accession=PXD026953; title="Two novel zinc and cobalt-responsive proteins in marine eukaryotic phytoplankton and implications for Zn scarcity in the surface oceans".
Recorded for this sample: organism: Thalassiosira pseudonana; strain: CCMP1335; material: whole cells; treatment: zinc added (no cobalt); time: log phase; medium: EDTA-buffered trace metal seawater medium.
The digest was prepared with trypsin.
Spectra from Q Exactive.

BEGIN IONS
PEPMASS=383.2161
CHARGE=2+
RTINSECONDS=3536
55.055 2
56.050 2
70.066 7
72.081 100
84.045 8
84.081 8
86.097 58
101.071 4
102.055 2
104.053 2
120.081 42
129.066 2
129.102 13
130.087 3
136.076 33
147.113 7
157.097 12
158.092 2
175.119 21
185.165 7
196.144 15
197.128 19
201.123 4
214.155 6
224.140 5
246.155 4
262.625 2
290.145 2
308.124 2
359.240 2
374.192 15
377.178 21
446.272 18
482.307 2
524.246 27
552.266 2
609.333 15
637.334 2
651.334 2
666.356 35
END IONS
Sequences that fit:
1. VGYSLAR: 99%
Mass error: -0.6 ppm
Matched intensity: 60%
Protein match: Ca2+-dependent membrane-binding protein annexin (THAPSDRAFT_268316, B8BV10)
Neutral mass: 764.418 Da
Peaks accounted for:
immonium V 72.081
immonium L/I 86.097
a2 129.102
immonium Y 136.076
b2 157.097
y1-NH3 158.092
y1 175.119
internal SL 201.123
y2 246.155
internal GYS 308.124
y3 359.240
y4 446.272
y5 609.333
y6 666.356